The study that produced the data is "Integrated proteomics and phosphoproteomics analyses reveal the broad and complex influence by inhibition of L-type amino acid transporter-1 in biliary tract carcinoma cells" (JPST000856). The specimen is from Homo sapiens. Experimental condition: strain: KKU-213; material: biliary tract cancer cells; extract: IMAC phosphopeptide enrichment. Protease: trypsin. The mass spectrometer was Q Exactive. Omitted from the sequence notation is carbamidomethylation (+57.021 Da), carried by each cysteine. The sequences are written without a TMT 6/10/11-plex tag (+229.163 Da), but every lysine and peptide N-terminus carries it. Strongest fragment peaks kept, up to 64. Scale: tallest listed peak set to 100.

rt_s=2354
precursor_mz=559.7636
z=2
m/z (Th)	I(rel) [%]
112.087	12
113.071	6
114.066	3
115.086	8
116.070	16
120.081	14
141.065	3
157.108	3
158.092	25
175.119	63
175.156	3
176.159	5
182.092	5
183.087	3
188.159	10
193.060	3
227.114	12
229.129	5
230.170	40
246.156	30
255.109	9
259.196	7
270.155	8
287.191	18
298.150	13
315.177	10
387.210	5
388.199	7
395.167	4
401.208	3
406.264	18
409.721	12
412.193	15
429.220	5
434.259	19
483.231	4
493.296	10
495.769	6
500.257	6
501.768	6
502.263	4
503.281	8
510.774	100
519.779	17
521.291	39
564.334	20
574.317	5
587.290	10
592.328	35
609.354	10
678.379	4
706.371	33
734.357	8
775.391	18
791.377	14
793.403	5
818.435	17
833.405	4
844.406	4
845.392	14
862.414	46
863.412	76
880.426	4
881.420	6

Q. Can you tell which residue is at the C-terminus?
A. It is arginine (R).

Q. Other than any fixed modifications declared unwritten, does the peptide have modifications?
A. Yes, the peptide is modified: phosphorylation on S6.

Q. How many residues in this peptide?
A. A total of 8 residues.

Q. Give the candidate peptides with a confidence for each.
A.
1. GFSANS(ph)AR 99%

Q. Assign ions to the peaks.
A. 112.09 -> immonium R-NH3, 120.08 -> immonium F, 157.11 -> y1-H2O, 158.09 -> y1-NH3, 175.12 -> y1, 229.13 -> y2-NH3, 230.17 -> intact tag, 246.16 -> y2, 259.20 -> a1, 287.19 -> b1, 315.18 -> y3-H3PO4, 406.26 -> a2, 429.22 -> y4-H3PO4, 434.26 -> b2, 493.30 -> a3, 500.26 -> y5-H3PO4, 503.28 -> b3-H2O, 510.77 -> parent-H3PO4^2, 521.29 -> b3, 564.33 -> a4, 574.32 -> b4-H2O, 587.29 -> y6-H3PO4, 592.33 -> b4, 678.38 -> a5, 706.37 -> b5, 734.36 -> y7-H3PO4, 775.39 -> b6-H3PO4

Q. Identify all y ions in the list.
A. y1 and y2.

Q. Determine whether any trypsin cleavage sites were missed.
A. The peptide contains none.